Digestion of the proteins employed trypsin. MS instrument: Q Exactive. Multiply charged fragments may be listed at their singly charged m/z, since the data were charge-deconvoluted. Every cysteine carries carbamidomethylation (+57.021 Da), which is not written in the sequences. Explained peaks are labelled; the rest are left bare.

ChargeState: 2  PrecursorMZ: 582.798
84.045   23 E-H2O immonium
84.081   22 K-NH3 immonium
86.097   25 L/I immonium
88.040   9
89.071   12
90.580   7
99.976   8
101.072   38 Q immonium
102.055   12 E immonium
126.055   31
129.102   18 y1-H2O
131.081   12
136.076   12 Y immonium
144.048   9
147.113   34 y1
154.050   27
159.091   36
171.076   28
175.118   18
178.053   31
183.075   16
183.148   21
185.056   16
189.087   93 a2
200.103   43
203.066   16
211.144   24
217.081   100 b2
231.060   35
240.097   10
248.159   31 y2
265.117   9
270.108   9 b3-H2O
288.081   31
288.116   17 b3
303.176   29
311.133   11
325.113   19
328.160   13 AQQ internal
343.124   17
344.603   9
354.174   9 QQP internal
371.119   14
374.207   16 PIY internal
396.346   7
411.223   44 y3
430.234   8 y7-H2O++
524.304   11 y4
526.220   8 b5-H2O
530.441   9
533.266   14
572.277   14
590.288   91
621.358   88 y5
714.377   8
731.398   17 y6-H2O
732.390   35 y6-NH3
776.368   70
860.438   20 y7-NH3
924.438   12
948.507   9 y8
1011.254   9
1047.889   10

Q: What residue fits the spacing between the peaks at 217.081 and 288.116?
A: The gap equals 71.035 and corresponds to alanine (A), which has a residue mass of 71.037.

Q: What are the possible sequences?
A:
1. SEAQQPIYTK (99%)

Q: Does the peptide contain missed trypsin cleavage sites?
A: No missed sites.

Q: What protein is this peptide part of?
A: LIM domain and actin-binding protein 1 (Lima1, F1LR10), residues 348 to 357.

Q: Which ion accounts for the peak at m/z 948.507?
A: The annotation at m/z 948.507 is y8, which stands for the last 8 residues (AQQPIYTK), charge 1+.